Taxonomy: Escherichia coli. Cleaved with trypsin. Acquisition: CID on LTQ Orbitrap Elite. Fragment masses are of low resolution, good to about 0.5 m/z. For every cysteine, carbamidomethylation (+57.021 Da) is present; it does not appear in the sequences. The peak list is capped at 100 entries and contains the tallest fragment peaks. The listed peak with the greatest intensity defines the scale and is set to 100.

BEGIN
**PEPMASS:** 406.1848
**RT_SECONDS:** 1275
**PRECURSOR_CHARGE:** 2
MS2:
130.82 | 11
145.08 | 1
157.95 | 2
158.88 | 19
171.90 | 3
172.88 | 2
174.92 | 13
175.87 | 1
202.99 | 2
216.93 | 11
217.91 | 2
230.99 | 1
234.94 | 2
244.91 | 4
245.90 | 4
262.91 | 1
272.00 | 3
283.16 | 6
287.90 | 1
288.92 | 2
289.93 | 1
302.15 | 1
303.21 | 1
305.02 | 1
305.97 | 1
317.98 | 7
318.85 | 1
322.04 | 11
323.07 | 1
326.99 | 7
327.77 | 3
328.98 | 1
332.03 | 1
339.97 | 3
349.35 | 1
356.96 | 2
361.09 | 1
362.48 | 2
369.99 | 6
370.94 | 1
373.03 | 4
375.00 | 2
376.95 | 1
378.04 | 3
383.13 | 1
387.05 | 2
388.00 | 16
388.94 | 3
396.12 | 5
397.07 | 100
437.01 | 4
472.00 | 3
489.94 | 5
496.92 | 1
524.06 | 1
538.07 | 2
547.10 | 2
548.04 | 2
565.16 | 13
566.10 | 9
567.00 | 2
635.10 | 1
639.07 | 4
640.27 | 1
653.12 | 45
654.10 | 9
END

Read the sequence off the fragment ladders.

Neutral mass 810.355 Da (precursor m/z 406.1848, 2+).

y series read C-terminus first; origin at water plus a proton (19.018):
y1 174.92: +155.90 = R
y2 322.04: +147.12 = F
y3 437.01: +114.97 = D
y4 566.10: +129.09 = E
y5 653.12: +87.02 = S
Last y ion to MH+: 158.24 = a gap that could be A + S, or G + T

b ions, from the N-terminus, starting at a proton (1.007):
b2 158.88: +157.87 = a gap that could be A + S, or G + T
b3 245.90: +87.02 = S
b4 375.00: +129.10 = E
b5 489.94: +114.94 = D
Last b ion to MH+ minus water: 303.41 = a gap that could be F + R, or M(+15.99) + R

Combined: (157.87 Da)SEDFR. These steps give only the mass of each gap.

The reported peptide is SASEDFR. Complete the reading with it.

The gap of 157.87 is SA, calculated 158.069.
Total: 810.351 Da calculated, 810.355 Da from the precursor.

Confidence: confident
Annotation: 130.82 (a2), 157.95 (y1-NH3), 158.88 (b2), 174.92 (y1), 245.90 (b3), 322.04 (y2), 326.99 (y5++), 356.96 (b4-H2O), 362.48 (y6++), 375.00 (b4), 397.07 (precursor-H2O++), 437.01 (y3), 472.00 (b5-H2O), 489.94 (b5), 566.10 (y4), 567.00 (y4 iso1), 653.12 (y5), 654.10 (y5 iso1)